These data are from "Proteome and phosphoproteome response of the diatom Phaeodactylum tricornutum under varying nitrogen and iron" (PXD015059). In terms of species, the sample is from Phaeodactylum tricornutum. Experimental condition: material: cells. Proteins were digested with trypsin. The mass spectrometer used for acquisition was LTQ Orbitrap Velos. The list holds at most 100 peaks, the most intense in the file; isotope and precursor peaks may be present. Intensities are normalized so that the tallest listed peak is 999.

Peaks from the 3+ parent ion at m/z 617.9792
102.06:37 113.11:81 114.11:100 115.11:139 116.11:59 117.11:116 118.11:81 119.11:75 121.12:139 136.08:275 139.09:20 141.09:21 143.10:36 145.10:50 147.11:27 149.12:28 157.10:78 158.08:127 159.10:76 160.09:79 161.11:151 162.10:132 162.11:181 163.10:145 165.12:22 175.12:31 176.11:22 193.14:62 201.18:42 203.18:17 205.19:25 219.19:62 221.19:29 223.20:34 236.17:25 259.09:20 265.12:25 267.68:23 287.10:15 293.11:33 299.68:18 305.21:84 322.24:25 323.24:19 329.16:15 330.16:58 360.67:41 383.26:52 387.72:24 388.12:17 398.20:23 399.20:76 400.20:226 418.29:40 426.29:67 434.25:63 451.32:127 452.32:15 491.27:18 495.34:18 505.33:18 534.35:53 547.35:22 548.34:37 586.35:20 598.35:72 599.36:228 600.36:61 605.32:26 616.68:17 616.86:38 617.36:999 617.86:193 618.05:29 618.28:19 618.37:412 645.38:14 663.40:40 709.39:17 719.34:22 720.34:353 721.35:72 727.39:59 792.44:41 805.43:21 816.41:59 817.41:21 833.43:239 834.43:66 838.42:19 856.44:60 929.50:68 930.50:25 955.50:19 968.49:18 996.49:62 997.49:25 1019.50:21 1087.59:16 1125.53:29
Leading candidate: [iTRAQ8plex]-EGNDLYEEM[Oxidation]K[iTRAQ8plex], probability 99%
Elemental formula: C65[13C]14H126N18[15N]2O28S; Calculated mass: 1850.9182 Da; Mass error: -1.3 ppm; Intensity explained: 38%; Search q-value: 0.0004; Neutral mass: 1850.916 Da
Ion assignments: [(451.32, "y1"), (598.35, "y2"), (299.68, "y2++"), (727.39, "y3"), (856.44, "y4"), (1019.50, "y5"), (434.25, "b1"), (491.27, "b2"), (605.32, "b3"), (720.34, "b4"), (833.43, "b5"), (996.49, "b6"), (1125.53, "b7"), (534.35, "y2-CH4SO"), (267.68, "y2-CH4SO++"), (663.40, "y3-CH4SO"), (709.39, "y3-H2O"), (792.44, "y4-CH4SO"), (838.42, "y4-H2O"), (955.50, "y5-CH4SO"), (805.43, "a5"), (968.49, "a6"), (287.10, "int(GND)"), (102.06, "Imm-E"), (136.08, "Imm-Y"), (305.21, "intact tag"), (113.11, "reporter"), (114.11, "reporter"), (115.11, "reporter"), (116.11, "reporter"), (117.11, "reporter"), (118.11, "reporter"), (119.11, "reporter"), (121.12, "reporter"), (452.32, "y1 M+1"), (721.35, "b4 M+1"), (834.43, "b5 M+1"), (997.49, "b6 M+1")]